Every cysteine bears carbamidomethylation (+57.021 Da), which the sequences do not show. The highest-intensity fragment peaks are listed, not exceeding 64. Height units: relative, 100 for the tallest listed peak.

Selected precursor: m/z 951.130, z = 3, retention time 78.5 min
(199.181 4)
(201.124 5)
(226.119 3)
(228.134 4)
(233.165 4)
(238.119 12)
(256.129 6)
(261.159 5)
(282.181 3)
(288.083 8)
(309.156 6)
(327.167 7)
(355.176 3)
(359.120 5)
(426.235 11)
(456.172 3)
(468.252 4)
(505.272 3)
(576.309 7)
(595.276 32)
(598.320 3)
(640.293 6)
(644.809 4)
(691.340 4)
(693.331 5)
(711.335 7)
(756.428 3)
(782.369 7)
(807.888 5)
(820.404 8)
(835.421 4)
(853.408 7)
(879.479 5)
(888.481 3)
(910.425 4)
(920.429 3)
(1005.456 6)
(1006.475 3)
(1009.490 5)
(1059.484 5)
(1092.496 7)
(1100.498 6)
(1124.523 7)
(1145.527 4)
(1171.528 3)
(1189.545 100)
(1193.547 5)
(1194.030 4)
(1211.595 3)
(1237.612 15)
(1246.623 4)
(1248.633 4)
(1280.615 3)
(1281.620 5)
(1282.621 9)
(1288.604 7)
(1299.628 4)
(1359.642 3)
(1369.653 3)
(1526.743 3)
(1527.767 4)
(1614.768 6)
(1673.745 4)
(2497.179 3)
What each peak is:
505.272 → y(5)+
576.309 → y(6)+
691.340 → y(7)+
1005.456 → y(10)+
1092.496 → y(11)+
1189.545 → y(12)+
595.276 → y(12)++
1288.604 → y(13)+
644.809 → y(13)++
1359.642 → y(14)+
1614.768 → y(17)+
807.888 → y(17)++
288.083 → b(3)+
359.120 → b(4)+
456.172 → b(5)+
640.293 → b(7)+
711.335 → b(8)+
782.369 → b(9)+
853.408 → b(10)+
910.425 → b(11)+
1009.490 → b(12)+
1124.523 → b(13)+
1237.612 → b(14)+
1171.528 → y(12)-H2O+
228.134 → internal AGV
238.119 → internal PGT-H2O
256.129 → internal PGT
282.181 → internal APL
327.167 → internal PGTA
426.235 → internal PGTAV
First choice: DGDAPLAAAAGVDLPGTAVPSGQEDATTAGR
ID confidence: almost certain
Mods: none; Chemical formula: C118H191N35O47; Calculated monoisotopic mass: 2850.3632 Da; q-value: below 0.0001; Stretches of unproven order: D1-D3, L6-A7, P15-T17, G22-E24, T27-R31

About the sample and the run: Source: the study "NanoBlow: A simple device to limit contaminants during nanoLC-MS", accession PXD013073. The sample was taken from Mus musculus. Whole mouse brain lysed in SDC, reduced/alkylated, trypsin digested, HLB-SPE cleanup; Easy-nLC 1000 with 7 cm C18-AQ column, 12 or 120 min gradients, Q Exactive positive mode, top-15 DDA HCD. Conditions of this sample: material: brain tryptic digest; dose: 100 ng peptide injected. Proteins were cut into peptides with trypsin. Instrument: Q Exactive; fragmentation: HCD.